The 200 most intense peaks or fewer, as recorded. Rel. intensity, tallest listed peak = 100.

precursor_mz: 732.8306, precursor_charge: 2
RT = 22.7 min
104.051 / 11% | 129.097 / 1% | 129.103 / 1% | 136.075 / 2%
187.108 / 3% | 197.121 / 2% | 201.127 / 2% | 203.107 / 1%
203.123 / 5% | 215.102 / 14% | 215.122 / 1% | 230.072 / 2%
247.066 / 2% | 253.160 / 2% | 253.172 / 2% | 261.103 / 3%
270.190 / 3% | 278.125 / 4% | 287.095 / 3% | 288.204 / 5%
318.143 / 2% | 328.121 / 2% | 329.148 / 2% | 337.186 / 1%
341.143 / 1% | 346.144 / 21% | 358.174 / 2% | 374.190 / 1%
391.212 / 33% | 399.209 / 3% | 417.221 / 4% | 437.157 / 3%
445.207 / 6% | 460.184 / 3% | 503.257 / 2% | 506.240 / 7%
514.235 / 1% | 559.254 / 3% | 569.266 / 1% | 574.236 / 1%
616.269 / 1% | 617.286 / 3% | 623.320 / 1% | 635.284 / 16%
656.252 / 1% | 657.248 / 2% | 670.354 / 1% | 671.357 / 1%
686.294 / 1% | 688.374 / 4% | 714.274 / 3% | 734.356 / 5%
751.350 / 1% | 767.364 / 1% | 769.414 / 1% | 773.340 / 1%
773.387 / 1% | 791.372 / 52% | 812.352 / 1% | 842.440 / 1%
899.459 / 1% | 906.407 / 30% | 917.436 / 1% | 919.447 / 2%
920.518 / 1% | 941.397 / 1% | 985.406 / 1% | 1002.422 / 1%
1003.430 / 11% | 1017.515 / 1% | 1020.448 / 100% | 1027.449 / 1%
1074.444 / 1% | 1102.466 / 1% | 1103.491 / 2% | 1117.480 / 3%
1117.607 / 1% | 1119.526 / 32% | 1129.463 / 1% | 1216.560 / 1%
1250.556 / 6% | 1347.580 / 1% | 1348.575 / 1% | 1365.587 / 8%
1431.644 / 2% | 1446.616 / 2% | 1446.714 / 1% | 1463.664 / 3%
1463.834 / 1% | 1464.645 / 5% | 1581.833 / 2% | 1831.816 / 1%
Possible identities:
1. VDMVNDGVEDLRC (0.99)
Calculated mass: 1463.6385 Da
Precursor error: +5.6 ppm
Explained intensity: 81%
Bond coverage: 10 of 12
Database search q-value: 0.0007
Species: Homo sapiens
Observed mass: 1463.647 Da
Residues whose order the peaks leave open: G7-V8, R12-C13
Assignments: 104.051 -> imm. M, 187.108 -> a2+, 215.102 -> b2+, 261.103 -> y2-NH3+, 270.190 -> int LR, 278.125 -> y2+, 287.095 -> int NDG, 318.143 -> a3+, 329.148 -> int VND, 346.144 -> b3+, 374.190 -> y3-NH3+, 391.212 -> y3+, 417.221 -> a4+, 445.207 -> b4+, 460.184 -> int DMVN, 506.240 -> y4+, 559.254 -> b5+, 617.286 -> y5-H2O+, 635.284 -> y5+, 657.248 -> b6-NH3+, 714.274 -> b7-NH3+, 791.372 -> y7+, 812.352 -> b8-H2O+, 906.407 -> y8+, 941.397 -> b9-H2O+, 1002.422 -> y9-H2O+, 1003.430 -> y9-NH3+, 1020.448 -> y9+, 1074.444 -> b10+, 1102.466 -> y10-NH3+, 1119.526 -> y10+, 1250.556 -> y11+, 1347.580 -> y12-H2O+, 1348.575 -> y12-NH3+, 1365.587 -> y12+, 1464.645 -> parent+

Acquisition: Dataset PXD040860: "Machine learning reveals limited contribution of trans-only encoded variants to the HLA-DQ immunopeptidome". The sample was taken from Homo sapiens. Sample conditions: run type: fraction series; strain: IHW09063; material: HLA-homozygous B lymphoblastoid cells; medium: RPMI with 15% fetal bovine serum and sodium pyruvate; extract: HLA-DQ-bound peptides (SPVL3 antibody affinity eluate); fraction: RP-HPLC fraction 21. No enzymatic digestion preceded the measurement of these peptides. What were the spectra measured on? TripleTOF 5600.